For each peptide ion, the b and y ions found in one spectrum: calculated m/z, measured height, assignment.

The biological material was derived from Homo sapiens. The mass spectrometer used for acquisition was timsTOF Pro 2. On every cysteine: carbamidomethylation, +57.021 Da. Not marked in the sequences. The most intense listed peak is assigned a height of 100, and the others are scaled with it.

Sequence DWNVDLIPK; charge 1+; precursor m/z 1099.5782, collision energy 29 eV
{302.114, 37} (b2+)
{357.250, 80} (y3+)
{416.156, 90} (b3+)
{515.225, 47} (b4+)
{630.252, 78} (b5+)
{743.336, 100} (b6+)
{856.420, 27} (b7+)

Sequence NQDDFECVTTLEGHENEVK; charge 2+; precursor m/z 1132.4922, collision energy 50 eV
{358.136, 68} (b3+)
{375.224, 89} (y3+)
{473.163, 71} (b4+)
{489.267, 51} (y4+)
{618.309, 57} (y5+)
{620.231, 96} (b5+)
{749.274, 100} (b6+)
{755.368, 68} (y6+)
{812.390, 34} (y7+)
{909.304, 38} (b7+)
{941.432, 40} (y8+)
{1008.373, 34} (b8+)
{1054.516, 41} (y9+)
{1109.420, 46} (b9+)
{1155.564, 29} (y10+)
{1256.612, 33} (y11+)
{1515.711, 7} (y13+)

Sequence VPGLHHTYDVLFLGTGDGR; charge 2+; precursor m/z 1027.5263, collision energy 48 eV
{504.293, 60} (b5+)
{505.237, 100} (y5+)
{641.352, 74} (b6+)
{822.410, 35} (y8+)
{1020.490, 41} (b9+)

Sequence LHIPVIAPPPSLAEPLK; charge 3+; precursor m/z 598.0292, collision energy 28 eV
{251.150, 38} (b2+)
{364.234, 23} (b3+)
{427.753, 35} (y8++)
{476.279, 100} (y9++)
{524.805, 86} (y10++)
{557.329, 13} (y5+)
{560.324, 19} (y11++)
{560.355, 15} (b5+)
{673.440, 20} (b6+)
{744.477, 32} (b7+)
{757.445, 18} (y7+)
{854.498, 15} (y8+)
{951.551, 30} (y9+)
{1048.604, 29} (y10+)